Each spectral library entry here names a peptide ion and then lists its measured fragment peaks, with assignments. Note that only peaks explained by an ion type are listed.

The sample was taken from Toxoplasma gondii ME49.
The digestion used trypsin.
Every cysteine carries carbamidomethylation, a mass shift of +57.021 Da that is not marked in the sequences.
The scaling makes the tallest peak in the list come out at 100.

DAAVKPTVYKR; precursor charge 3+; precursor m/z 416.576
159.077 73 a2
171.113 4 internal-AV
175.119 12 y1
187.071 48 b2
228.171 10 internal-VK
233.642 5 y3^2
258.108 14 b3
303.214 7 y2
330.874 3 y8^3
354.553 28 y9^3
357.178 3 b4
378.233 33 y10^3
382.227 20 y6^2
410.571 18 precursor-H2O^3
437.761 5 y7-NH3^2
446.274 47 y7^2
466.278 26 y3
495.809 15 y8^2
522.320 3 y9-H2O^2
522.813 4 y9-NH3^2
531.327 82 y9^2
565.346 7 y4
566.846 6 y10^2
665.363 5 b7-H2O
666.394 3 y5
683.372 10 b7
745.436 3 y6-H2O
763.447 100 y6
782.441 3 b8
891.542 8 y7
Assignment confidence: 0.99

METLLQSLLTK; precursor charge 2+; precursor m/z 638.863
147.113 23 y1
233.096 57 a2
261.090 53 b2
344.127 27 b3-H2O
361.245 53 y3
362.138 39 b3
561.361 50 y5
629.857 30 precursor-H2O^2
689.419 86 y6
802.504 94 y7
915.588 26 y8
1016.633 100 y9
1145.677 27 y10
Assignment confidence: 0.99

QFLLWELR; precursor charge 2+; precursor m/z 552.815
159.091 5 Imm-W
175.119 8 y1
227.175 6 internal-LL
248.139 19 a2
258.124 20 b2-H2O
259.108 4 b2-NH3
276.135 7 b2
288.203 22 y2
300.171 3 internal-LW
371.207 15 b3-H2O
372.191 25 b3-NH3
389.218 10 b3
399.234 3 y3-H2O
415.248 3 y6^2
417.245 26 y3
484.293 4 b4-H2O
542.297 2 internal-LLWE
543.808 100 precursor-H2O^2
603.325 81 y4
671.359 6 b5-NH3
716.410 55 y5
799.416 8 b6-H2O
829.494 68 y6
976.562 8 y7
Assignment confidence: 0.99

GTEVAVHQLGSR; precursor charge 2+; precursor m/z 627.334
159.076 26 b2
175.119 10 y1
270.108 18 b3-H2O
288.119 17 b3
319.173 19 y3
349.190 28 y6^2
387.187 15 b4
398.724 9 y7^2
432.256 13 y4
434.243 20 y8^2
440.216 16 b5-H2O
483.777 37 y9^2
539.281 22 b6-H2O
548.298 25 y10^2
560.316 28 y5
618.327 37 precursor-H2O^2
697.374 58 y6
796.443 54 y7
867.481 100 y8
Assignment confidence: 0.99